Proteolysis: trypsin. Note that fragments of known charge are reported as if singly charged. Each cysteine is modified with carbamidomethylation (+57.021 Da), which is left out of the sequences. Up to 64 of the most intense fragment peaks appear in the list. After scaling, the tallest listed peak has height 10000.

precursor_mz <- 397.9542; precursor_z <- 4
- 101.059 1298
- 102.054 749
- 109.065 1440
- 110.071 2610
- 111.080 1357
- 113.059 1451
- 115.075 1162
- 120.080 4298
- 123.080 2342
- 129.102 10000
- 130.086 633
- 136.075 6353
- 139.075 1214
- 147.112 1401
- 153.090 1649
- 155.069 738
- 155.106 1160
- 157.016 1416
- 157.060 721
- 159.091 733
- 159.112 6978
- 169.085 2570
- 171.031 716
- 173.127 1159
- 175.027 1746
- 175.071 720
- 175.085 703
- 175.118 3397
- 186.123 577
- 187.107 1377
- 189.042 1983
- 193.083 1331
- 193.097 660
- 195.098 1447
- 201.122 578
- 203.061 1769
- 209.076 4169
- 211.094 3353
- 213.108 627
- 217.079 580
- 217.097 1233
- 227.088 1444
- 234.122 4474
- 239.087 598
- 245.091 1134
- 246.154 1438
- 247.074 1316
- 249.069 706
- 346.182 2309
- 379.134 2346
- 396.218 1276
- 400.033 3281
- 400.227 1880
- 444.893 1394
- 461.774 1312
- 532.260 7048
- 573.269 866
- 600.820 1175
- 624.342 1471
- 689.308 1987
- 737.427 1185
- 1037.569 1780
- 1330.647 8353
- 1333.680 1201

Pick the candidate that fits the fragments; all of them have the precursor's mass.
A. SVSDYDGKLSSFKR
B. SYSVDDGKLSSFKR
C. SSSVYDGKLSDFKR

(A)
b and y ions with a match: 7 for A, 5 for B and 2 for C.

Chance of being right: 99%
Matched peaks: 120.080 = Imm-F; 136.075 = Imm-Y; 159.112 = a2; 175.118 = y1; 187.107 = b2; 461.774 = y8^2; 600.820 = y10^2; 624.342 = y5; 737.427 = y6; 1037.569 = y9